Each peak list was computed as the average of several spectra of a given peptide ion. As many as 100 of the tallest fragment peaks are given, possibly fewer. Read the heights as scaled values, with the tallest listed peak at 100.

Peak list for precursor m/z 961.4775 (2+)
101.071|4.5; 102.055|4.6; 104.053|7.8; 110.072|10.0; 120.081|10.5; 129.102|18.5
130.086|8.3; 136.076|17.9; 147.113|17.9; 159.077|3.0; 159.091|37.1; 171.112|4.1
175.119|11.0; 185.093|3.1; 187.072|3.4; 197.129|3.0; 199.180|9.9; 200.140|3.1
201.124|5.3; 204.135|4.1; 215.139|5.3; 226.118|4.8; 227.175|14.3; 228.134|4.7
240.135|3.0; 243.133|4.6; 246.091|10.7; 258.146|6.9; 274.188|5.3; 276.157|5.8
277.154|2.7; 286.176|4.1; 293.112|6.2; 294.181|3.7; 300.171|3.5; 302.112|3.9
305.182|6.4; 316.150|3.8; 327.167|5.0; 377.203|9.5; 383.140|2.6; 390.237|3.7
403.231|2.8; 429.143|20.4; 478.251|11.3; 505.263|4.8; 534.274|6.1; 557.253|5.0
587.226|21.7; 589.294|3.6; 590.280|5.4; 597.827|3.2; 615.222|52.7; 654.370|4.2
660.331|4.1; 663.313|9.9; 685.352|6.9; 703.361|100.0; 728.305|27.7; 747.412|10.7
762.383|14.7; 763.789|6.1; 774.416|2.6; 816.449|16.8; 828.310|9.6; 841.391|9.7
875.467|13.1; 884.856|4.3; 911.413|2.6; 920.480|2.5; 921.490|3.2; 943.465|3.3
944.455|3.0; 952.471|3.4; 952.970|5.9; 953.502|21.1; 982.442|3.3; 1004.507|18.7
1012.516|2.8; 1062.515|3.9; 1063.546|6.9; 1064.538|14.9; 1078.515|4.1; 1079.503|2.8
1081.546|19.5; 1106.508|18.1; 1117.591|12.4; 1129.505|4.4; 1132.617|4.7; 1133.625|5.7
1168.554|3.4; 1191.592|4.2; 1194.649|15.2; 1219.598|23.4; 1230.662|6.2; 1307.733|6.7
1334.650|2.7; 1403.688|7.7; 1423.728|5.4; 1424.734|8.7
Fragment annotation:
* 147.113 = y1 +K
* 276.157 = y2 +E
* 377.203 = y3 +T
* 478.251 = y4 +T
* 703.361 = y6 +PQ
* 816.449 = y7 +I
* 953.502 = y8 +H
* 1194.649 = y10 +IQ
* 597.827 = y10 2+
* 1307.733 = y11 +L
* 654.370 = y11 2+
* 747.412 = y12 2+ +W
* 429.143 = b4
* 615.222 = b5 +W
* 728.305 = b6 +L
* 841.391 = b7 +I
* 1106.508 = b9 +QH
* 1219.598 = b10 +I
* 129.102 = y1-H2O
* 130.086 = y1-NH3
* 258.146 = y2-H2O
* 685.352 = y6-H2O
* 1063.546 = y9-H2O
* 1064.538 = y9-NH3
* 587.226 = a5
* 1078.515 = a9
* 1191.592 = a10
* 952.471 = p-H2O 2+
* 952.970 = p-NH3 2+
* 159.077 = internal-AD-CO
* 187.072 = internal-AD
* 199.180 = internal-LI-CO
* 226.118 = internal-PQ
* 227.175 = internal-LI
* 300.171 = internal-WL
* 302.112 = internal-DW
* 327.167 = internal-PQT
* 557.253 = internal-PQTTE
* 101.071 = Q immonium
* 102.055 = E immonium
* 104.053 = M immonium
* 110.072 = H immonium
* 159.091 = W immonium
* 1079.503 = a9 iso1
Matches: {"Q(pyro)MADWLIQHIPQTTEK": "99%"}
Formula: C86H132N22O26S; Bond coverage: 11 of 15; Residues the ladder does not order: Q1-D4, P11-Q12

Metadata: Species: Escherichia coli. Spectra were acquired by HCD fragmentation.